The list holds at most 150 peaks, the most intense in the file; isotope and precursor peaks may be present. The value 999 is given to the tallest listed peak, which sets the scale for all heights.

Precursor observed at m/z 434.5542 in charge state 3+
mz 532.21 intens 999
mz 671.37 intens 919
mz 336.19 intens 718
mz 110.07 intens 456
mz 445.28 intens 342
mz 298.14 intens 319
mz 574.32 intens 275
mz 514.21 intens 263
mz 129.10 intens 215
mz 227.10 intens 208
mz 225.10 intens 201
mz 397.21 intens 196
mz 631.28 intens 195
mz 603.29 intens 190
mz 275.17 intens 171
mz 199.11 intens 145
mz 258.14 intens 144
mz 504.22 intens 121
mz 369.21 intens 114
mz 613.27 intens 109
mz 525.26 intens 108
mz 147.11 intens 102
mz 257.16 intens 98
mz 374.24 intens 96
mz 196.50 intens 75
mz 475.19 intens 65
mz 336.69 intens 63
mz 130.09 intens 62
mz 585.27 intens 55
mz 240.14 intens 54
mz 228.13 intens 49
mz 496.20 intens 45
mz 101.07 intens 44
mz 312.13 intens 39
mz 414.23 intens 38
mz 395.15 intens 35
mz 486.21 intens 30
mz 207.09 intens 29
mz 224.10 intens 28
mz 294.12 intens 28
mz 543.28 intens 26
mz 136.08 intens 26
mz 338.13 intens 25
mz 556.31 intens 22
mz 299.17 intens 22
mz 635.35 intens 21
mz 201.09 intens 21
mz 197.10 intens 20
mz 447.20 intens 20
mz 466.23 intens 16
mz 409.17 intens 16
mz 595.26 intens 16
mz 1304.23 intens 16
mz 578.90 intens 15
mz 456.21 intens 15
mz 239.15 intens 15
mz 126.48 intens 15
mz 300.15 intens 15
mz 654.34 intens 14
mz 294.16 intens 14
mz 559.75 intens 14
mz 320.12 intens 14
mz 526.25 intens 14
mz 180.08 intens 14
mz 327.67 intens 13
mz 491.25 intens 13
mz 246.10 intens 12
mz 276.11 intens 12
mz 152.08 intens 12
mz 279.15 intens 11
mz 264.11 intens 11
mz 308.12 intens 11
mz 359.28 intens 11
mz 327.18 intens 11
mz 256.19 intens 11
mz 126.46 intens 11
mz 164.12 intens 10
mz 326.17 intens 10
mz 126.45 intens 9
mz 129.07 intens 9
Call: HSSYGVPEAVQK
Certainty: 0.99
Other candidates: none in contention
Modifications: none | Elemental formula: C57H88N16O19 | Calculated mass: 1300.6412 Da | Matched intensity: 89% | Backbone bonds with an ion: 10 of 11 | Protein: Uncharacterized protein (SMACR_09267, A0A8S8ZEP6) | Position in protein: 445-456 | Observed mass: 1300.641 Da | Order not fixed by the main ion series: H1-S2
Ions assigned: y1 +K = 147.11; y2 +Q = 275.17; y3 +V = 374.24; y4 +A = 445.28; y5 +E = 574.32; y6 +P = 671.37; y6++ = 336.19; y8++ +GV = 414.23; b2 +HS = 225.10; b3 +S = 312.13; b4 +Y = 475.19; b5 +G = 532.21; b6 +V = 631.28; y1-H2O = 129.10; y1-NH3 = 130.09; y2-H2O = 257.16; y2-NH3 = 258.14; y5-H2O = 556.31; y6-NH3 = 654.34; y6-H2O++ = 327.18; y6-NH3++ = 327.67; b2-H2O = 207.09; b3-H2O = 294.12; b5-H2O = 514.21; b6-H2O = 613.27; a2 = 197.10; a4 = 447.20; a5 = 504.22; a6 = 603.29; internal PE-CO = 199.11; internal EA = 201.09; internal PE = 227.10; internal VQ = 228.13; internal PEA = 298.14; internal AVQ = 299.17; internal EAV = 300.15; internal SYG = 308.12; internal SSY-H2O = 320.12; internal VPE = 326.17; internal SSY = 338.13; internal SSYG = 395.15; internal VPEA = 397.21; Q immonium = 101.07; H immonium = 110.07; Y immonium = 136.08; y6++ 13C = 336.69

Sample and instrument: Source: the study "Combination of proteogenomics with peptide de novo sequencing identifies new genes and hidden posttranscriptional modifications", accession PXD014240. Source organism: Sordaria macrospora. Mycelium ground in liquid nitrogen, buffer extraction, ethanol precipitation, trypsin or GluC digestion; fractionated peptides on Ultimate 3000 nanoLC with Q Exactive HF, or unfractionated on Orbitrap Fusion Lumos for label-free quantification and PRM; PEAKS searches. Sample details: strain: R19027 (wild type); genotype: wild type; genome: PRJNA391581; material: mycelium; time: 7 days; medium: BMM liquid medium; method: trypsin digestion, pH 8. The digest was prepared with trypsin.